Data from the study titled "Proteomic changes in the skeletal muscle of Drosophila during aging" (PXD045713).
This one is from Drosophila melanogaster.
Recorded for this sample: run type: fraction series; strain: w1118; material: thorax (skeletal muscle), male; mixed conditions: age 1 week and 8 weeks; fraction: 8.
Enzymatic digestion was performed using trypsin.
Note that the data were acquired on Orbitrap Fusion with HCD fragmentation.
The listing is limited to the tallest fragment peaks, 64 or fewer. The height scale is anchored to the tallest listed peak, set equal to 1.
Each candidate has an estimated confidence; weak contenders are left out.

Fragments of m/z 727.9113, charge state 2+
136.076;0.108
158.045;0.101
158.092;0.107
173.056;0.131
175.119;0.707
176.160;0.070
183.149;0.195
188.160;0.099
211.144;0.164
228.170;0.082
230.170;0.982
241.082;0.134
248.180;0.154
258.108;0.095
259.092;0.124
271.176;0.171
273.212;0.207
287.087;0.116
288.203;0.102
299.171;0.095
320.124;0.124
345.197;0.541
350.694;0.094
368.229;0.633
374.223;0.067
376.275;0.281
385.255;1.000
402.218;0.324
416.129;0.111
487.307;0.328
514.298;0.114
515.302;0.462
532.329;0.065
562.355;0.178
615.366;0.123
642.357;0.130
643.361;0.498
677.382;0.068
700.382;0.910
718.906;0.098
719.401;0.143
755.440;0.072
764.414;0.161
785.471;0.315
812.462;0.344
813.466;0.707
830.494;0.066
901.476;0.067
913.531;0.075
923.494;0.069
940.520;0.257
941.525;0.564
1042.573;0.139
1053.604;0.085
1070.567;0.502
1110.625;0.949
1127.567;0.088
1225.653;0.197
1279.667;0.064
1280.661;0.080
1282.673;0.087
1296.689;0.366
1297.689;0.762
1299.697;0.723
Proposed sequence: (tmt)-DGLQGIQEPLR (0.99)
Modified residues: a TMT 6/10/11-plex tag on the N-terminus | Chemical formula: C60[13C]4H108N17[15N]O20 | Theoretical neutral mass: 1453.8092 Da | Explained intensity: 71% | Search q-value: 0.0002 | Stretches of unproven order: none
Peak annotations:
175.119 → y1 +R
288.203 → y2 +L
385.255 → y3 +P
514.298 → y4 +E
642.357 → y5 +Q
755.440 → y6 +I
812.462 → y7 +G
940.520 → y8 +Q
1053.604 → y9 +L
1110.625 → y10 +G
345.197 → b1 +(tmt)-D
402.218 → b2 +G
515.302 → b3 +L
643.361 → b4 +Q
700.382 → b5 +G
813.466 → b6 +I
941.525 → b7 +Q
1070.567 → b8 +E
158.092 → y1-NH3
271.176 → y2-NH3
368.229 → y3-NH3
923.494 → y8-NH3
374.223 → a2
487.307 → a3
615.366 → a4
785.471 → a6
913.531 → a7
1042.573 → a8
718.906 → parent-H2O++
719.401 → parent-NH3++
183.149 → int. PL-CO
211.144 → int. PL
258.108 → int. QE
299.171 → int. GLQ
230.170 → intact tag